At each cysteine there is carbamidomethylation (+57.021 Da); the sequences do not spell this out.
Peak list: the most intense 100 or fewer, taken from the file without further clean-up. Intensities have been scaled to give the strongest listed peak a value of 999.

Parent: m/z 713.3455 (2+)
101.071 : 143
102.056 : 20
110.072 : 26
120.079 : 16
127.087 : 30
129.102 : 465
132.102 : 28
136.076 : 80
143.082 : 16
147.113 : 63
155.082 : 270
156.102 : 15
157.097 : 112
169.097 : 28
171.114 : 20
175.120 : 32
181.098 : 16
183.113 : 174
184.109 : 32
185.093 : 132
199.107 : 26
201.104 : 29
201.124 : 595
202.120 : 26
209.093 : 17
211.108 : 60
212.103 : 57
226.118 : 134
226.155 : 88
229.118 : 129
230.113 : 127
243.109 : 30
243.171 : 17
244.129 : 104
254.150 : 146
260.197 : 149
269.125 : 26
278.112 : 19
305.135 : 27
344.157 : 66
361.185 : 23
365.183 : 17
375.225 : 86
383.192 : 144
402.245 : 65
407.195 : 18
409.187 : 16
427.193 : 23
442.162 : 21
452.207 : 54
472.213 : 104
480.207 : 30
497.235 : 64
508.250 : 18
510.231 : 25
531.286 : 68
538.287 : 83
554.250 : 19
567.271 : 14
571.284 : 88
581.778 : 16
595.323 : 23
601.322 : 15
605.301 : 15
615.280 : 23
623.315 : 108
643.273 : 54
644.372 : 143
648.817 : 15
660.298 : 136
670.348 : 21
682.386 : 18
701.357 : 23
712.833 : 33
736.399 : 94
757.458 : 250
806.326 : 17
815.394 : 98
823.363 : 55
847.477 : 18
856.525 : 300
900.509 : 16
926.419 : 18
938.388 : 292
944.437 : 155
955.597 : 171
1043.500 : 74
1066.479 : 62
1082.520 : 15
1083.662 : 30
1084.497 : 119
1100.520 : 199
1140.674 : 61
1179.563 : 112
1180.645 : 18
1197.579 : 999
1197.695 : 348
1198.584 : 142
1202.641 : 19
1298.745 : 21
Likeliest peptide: EVPGVENYYDKL (confidence 0.99)
Chemical formula: C65H96N14O22
Mass error: -4.1 ppm
Bonds covered: 10 of 11
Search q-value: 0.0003
Protein match: Elongation factor 2 (BJF96_g2398, A0A2J8CTE7)
Specificity: one end was not made by the enzyme
Ion assignments:
ion	m/z
y1	132.10
y2	260.20
y3	375.23
y4	538.29
y5	701.36
y6	815.39
y7	944.44
y8	1043.50
y9	1100.52
y10	1197.58
b2	229.12
b4	383.19
y2-NH3	243.17
y7-H2O	926.42
y9-H2O	1082.52
y10-H2O	1179.56
b2-H2O	211.11
b4-H2O	365.18
a1	102.06
a2	201.12
int(VPG)	254.15
int(YDK)	407.20
int(YYD)	442.16
int(PGVEN)	497.24
int(PGVENY)	660.30
imm Y	136.08
y10 isotope	1198.58

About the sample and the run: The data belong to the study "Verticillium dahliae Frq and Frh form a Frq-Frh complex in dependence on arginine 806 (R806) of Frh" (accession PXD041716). The sample was prepared from Verticillium dahliae JR2. Sample conditions: strain: JR2; material: mycelium; medium: simulated xylem medium; time: 2 days; extract: GFP pull-down eluate. The protein sample was treated with trypsin for digestion. Source instrument: Q Exactive HF. Multiply charged fragments may be listed at their singly charged m/z, since the data were charge-deconvoluted.